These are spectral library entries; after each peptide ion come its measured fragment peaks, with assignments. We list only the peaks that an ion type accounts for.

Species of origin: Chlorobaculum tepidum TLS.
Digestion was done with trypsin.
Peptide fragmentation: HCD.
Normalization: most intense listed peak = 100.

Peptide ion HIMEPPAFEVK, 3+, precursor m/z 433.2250
223.155 71 a2
246.181 36 y2
251.150 69 b2
316.165 20 int(PAF)
348.156 24 int(AFE)
357.213 18 y3-H2O
364.180 69 b3-H2O
382.191 35 b3
445.208 45 int(PAFE)
483.238 13 a4
511.234 100 b4
522.292 30 y4
544.277 17 int(PAFEV)
593.329 37 y5
608.286 13 b5
690.381 43 y6
Posterior probability: 0.99

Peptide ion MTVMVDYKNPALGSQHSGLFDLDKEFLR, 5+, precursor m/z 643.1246
183.113 18 int(TV-H2O)
201.123 52 int(TV)
203.121 100 int(VM-CO)
205.100 67 a2
212.103 24 int(NP)
215.084 63 b2-H2O
225.098 16 int(HS)
231.116 45 int(VM)
233.095 51 b2
283.140 16 int(NPA)
292.165 19 int(YK)
314.153 44 b3-H2O
332.163 29 b3
346.143 43 int(MVD)
346.708 30 y5²⁺
435.271 36 y3
460.763 24 y7²⁺
521.235 16 int(DYKN)
564.314 61 y4
616.981 27 y16³⁺
654.675 28 y17³⁺
676.866 18 y11²⁺
692.409 69 y5
710.706 18 y19³⁺
711.038 43 y19³⁺ isotope
720.381 32 y12²⁺
788.907 28 y13²⁺
789.411 32 y13²⁺ isotope
807.436 57 y6
844.425 20 y14-NH3²⁺
920.517 38 y7
924.965 57 y16²⁺
925.465 72 y16²⁺ isotope
981.504 47 y17²⁺
1017.025 29 y18²⁺
1035.547 38 y8
1057.049 17 y19-NH3²⁺
1065.551 66 y19²⁺
1122.576 20 y20²⁺
1123.074 34 y20²⁺ isotope
1182.615 40 y9
1352.717 37 y11
1439.742 47 y12
Posterior probability: 0.99

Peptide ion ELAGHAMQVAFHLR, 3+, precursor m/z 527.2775
213.134 12 y3²⁺
215.139 100 a2
225.123 12 b2-H2O
243.134 46 b2
266.125 24 int(AGH)
286.669 10 y4²⁺
288.203 20 y2
322.187 8 y5²⁺
337.161 11 int(AGHA)
425.262 39 y3
468.203 10 int(HAMQ)
490.240 19 b5-H2O
561.278 35 b6-H2O
572.330 73 y4
605.319 11 y10²⁺
643.367 83 y5
669.350 8 y12²⁺
669.850 9 y12²⁺ isotope
692.318 34 b7-H2O
742.435 35 y6
820.376 34 b8-H2O
838.386 13 b8
853.471 8 y7-NH3
870.494 19 y7
919.443 9 b9-H2O
1001.532 25 y8
1072.570 28 y9
Posterior probability: 0.99